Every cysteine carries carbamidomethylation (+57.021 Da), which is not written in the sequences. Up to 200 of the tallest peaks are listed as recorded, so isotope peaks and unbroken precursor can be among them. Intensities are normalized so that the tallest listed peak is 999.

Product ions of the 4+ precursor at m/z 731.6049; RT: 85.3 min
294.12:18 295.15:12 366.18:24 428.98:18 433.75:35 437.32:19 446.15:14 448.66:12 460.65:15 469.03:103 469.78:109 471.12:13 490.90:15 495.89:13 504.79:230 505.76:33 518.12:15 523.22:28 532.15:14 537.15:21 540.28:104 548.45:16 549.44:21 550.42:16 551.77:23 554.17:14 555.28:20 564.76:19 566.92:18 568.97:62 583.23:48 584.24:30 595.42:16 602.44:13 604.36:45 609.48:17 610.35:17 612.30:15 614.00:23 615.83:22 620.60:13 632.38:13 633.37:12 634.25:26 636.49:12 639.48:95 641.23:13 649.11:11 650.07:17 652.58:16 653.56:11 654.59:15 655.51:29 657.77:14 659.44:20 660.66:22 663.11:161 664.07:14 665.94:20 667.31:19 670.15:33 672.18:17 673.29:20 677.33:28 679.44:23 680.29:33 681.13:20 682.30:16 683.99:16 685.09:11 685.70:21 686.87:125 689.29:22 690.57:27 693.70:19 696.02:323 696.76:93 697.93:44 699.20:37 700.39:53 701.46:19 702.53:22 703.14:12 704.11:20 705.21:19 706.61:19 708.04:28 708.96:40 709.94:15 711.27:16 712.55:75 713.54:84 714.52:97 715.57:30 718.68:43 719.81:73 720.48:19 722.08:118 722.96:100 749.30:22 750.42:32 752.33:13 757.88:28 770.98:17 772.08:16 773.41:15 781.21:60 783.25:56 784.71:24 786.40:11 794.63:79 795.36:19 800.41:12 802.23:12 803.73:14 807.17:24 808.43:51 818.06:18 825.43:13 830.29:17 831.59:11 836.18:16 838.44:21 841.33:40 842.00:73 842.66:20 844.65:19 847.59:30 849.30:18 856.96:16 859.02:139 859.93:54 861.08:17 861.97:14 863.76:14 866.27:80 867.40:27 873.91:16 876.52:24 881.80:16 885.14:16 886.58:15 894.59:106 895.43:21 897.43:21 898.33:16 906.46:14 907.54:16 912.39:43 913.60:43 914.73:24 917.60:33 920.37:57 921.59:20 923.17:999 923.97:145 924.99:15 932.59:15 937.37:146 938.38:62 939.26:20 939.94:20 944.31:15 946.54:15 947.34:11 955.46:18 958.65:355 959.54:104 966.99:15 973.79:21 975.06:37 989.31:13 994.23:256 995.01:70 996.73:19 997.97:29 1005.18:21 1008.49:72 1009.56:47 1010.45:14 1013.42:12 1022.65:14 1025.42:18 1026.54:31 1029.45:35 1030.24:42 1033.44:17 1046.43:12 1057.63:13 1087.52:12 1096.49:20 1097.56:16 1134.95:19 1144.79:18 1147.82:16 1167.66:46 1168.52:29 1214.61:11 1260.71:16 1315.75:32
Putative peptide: NPEEIPWAAAGAEYVVESTGVFTDKDK (0.99)
Error: -0.6 ppm
Precursor neutral mass: 2922.390 Da
Order not fixed by the main ion series: N1-W7, E13-K27
Fragment ions: b8^2 (469.03) | b9^2 or y4 (504.79) | b10^2 or y10-18^2 (540.28) | y18^3 (639.48) | y20^3 (686.87) | y15^2 (859.02) | b7 (866.27) | b7 M+1 (867.40) | y16^2 (894.59) | y17^2 (923.17) | b8 (937.37) | b8 M+1 (938.38) | y18^2 (958.65) | y19^2 (994.23)

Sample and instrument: The digesting enzyme was trypsin. Fragmentation technique: CID. The fragment scans are low resolution (about ±0.5 m/z).